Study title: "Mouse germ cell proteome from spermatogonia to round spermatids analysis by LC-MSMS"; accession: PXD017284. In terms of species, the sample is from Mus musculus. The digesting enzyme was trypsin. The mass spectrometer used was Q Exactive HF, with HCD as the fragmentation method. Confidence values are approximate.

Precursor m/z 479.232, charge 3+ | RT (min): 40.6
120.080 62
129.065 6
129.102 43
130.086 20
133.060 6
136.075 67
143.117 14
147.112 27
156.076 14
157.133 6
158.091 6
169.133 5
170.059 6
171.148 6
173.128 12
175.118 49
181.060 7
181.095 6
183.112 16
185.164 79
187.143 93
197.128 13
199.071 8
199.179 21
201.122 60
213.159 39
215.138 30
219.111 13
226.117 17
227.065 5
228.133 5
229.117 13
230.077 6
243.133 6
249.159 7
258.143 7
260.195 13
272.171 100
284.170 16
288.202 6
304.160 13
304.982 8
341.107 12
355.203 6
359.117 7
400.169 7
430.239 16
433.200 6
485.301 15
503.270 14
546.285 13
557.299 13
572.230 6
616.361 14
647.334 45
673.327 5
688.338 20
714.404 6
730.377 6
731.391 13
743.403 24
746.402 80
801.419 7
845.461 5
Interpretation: EDNYIIMTTAHK
Assignment confidence: 99%
Modifications: none
Chemical formula: C62H98N16O21S
Theoretical neutral mass: 1434.6813 Da
Share of listed intensity explained: 19%
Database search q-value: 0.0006
Protein's organism: Mus musculus
Order not fixed by the main ion series: E1-N3, Y4-I5
Ion assignments: {"129.102": "y1-H2O", "130.086": "y1-NH3", "136.075": "imm. Y", "147.112": "y1", "227.065": "b2-H2O", "284.170": "y2", "341.107": "b3-H2O", "355.203": "y3", "359.117": "b3", "557.299": "y5", "688.338": "y6", "801.419": "y7"}